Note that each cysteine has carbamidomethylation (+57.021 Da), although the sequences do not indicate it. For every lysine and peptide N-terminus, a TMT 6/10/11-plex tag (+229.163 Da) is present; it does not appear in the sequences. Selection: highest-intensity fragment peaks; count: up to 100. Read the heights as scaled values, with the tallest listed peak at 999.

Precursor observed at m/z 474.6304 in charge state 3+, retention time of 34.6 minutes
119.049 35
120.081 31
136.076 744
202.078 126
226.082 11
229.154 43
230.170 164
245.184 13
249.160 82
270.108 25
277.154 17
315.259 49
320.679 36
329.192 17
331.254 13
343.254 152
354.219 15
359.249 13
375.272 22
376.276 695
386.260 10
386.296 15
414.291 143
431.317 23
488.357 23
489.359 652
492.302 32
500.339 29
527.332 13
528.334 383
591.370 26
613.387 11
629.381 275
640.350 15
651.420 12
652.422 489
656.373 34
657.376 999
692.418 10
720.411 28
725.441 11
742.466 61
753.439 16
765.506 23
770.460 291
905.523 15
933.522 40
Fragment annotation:
  376.28 y1
  489.36 y2
  245.18 y2²⁺
  652.42 y3
  765.51 y4
  343.25 b1
  414.29 b2
  528.33 b3
  657.38 b4
  770.46 b5
  933.52 b6
  359.25 y1-NH3
  640.35 b4-NH3
  753.44 b5-NH3
  315.26 a1
  386.30 a2
  500.34 a3
  629.38 a4
  742.47 a5
  905.52 a6
  249.16 internal LY-CO
  277.15 internal LY
  136.08 immonium Y
  230.17 tag ion
Peptide call: IANELYLK, probability 99%
Monoisotopic mass: 1420.8695 Da | Intensity explained: 90%

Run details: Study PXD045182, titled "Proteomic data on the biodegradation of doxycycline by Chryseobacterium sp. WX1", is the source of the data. The analysed material came from Chryseobacterium sp. P567. Cells lysed in 8 M urea/1% SDS with sonication, BCA quantified, reduced, alkylated, digested; peptides TMT-labelled, pooled, fractionated by high-pH C18 UPLC; fractions analysed on Orbitrap Exploris 480. Digestion enzyme: trypsin. Tandem mass spectra were obtained on Orbitrap Exploris 480 by means of HCD fragmentation.